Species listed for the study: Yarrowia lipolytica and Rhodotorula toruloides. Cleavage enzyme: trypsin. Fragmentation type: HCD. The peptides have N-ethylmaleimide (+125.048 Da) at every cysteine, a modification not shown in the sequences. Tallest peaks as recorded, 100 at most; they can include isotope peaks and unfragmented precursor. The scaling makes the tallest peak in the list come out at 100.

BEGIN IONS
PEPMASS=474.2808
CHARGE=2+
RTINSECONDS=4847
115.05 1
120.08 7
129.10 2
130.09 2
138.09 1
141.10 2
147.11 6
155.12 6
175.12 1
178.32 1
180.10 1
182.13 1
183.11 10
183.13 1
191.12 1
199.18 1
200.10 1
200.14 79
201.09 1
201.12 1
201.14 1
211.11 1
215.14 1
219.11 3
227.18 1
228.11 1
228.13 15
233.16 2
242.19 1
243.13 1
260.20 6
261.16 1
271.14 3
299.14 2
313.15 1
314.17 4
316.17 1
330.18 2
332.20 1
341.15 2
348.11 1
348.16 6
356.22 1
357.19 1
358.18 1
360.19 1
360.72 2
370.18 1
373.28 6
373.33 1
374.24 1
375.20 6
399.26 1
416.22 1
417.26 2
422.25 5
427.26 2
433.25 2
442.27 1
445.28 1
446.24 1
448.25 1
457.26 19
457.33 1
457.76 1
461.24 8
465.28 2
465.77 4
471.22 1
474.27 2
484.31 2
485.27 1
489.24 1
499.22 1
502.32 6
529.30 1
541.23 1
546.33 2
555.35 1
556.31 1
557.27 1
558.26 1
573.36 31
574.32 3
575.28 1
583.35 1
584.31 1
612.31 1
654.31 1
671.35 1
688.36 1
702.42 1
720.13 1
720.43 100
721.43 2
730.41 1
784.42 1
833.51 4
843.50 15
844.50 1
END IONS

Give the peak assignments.
120.08 (imm. F); 129.10 (y1-18); 130.09 (y1-17); 147.11 (y1); 191.12 (int FA-28); 199.18 (int LL-28); 200.14 (a2); 201.09 (int AE); 201.14 (a2+i); 211.11 (b2-17); 215.14 (int EL-28); 219.11 (int FA); 227.18 (int LL); 228.13 (b2); 233.16 (int LF-28); 242.19 (y2-18); 243.13 (int EL); 260.20 (y2); 261.16 (int LF); 314.17 (int AEL); 332.20 (int LFA); 348.16 (int FAE); 356.22 (int ELL); 357.19 (b3-18); 358.18 (b3-17); 360.72 (y6(2+)); 373.28 (y3); 375.20 (b3); 417.26 (y7(2+)); 427.26 (int AELL); 446.24 (b4); 461.24 (int LFAE); 465.28 (p-18(2+)); 465.77 (p-17(2+)); 484.31 (y4-18); 502.32 (y4); 555.35 (y5-18); 557.27 (b5-18); 573.36 (y5); 575.28 (b5); 671.35 (b6-17); 688.36 (b6); 702.42 (y6-18); 720.43 (y6); 721.43 (y6+i); 784.42 (b7-17); 833.51 (y7)

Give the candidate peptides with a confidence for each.
NLFAELLK (firm, 99%)